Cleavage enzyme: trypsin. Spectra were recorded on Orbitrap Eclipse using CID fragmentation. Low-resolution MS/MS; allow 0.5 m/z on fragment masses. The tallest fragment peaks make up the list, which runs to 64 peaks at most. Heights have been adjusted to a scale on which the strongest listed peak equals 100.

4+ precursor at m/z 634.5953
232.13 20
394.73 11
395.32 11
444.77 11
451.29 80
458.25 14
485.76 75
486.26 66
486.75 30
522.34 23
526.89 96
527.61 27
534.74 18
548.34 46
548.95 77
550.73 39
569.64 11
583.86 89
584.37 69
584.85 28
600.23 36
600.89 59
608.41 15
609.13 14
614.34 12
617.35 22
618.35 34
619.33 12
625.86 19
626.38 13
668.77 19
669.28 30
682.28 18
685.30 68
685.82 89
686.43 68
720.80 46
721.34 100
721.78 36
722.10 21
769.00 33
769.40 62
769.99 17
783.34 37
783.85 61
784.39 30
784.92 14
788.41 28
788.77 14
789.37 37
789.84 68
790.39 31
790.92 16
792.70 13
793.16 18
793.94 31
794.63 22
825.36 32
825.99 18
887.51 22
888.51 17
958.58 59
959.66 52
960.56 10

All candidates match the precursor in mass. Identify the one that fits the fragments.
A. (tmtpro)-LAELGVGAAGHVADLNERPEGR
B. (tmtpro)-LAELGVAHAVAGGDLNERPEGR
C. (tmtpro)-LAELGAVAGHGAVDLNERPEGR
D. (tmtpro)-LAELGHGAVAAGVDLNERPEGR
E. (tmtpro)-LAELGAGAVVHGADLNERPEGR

Option B.

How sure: 0.99
Labelled peaks:
* 232.13 = y2
* 458.25 = y4
* 614.34 = y5
* 600.23 = y11^2+
* 685.82 = y13^2+
* 721.34 = y14^2+
* 789.84 = y15^2+
* 526.89 = y15^3+
* 825.36 = y16^2+
* 618.35 = b3
* 788.41 = b5
* 887.51 = b6
* 958.58 = b7
* 548.34 = b8^2+
* 669.28 = b11^2+
* 783.85 = b14^2+
* 769.00 = b20^3+
* 619.33 = b3 M+1